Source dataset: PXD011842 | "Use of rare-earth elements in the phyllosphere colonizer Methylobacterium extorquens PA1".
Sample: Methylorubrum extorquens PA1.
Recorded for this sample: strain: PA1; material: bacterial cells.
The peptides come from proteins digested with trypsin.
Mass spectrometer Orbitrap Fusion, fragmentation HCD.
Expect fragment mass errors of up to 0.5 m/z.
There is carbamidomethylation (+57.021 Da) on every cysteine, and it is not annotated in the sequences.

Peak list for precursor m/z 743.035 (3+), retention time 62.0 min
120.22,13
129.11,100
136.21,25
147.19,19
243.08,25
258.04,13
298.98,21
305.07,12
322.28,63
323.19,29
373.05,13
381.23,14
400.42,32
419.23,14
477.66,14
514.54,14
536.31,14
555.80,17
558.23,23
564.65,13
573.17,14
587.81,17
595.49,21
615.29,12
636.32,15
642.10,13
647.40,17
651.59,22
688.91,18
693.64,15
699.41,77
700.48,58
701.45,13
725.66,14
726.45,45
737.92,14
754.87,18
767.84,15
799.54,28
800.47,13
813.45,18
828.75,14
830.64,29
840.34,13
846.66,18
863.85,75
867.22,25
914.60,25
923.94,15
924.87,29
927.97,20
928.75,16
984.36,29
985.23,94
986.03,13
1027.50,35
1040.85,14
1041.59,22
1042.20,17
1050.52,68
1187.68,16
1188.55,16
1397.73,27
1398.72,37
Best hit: KMLEAQEPLCLDFRDAYK (confidence 0.99)
Modifications: only the fixed ones | Molecular formula: C98H155N25O30S2 | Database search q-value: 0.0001 | Precursor neutral mass: 2226.083 Da
Marked peaks:
- y1-H2O, 129.11
- y11^2, 699.41
- y14^2, 863.85
- y8, 1027.50
- y6^2, 400.42
- b7, 830.64
- y6, 799.54
- y11, 1397.73
- imm. Y, 136.21
- y7, 914.60
- y15^2, 927.97
- y1, 147.19
- b7-NH3, 813.45
- y9, 1187.68
- b15^2, 923.94
- y8^2, 514.54
- y3, 381.23
- y6 13C, 800.47
- y10-H2O^2, 642.10
- imm. F, 120.22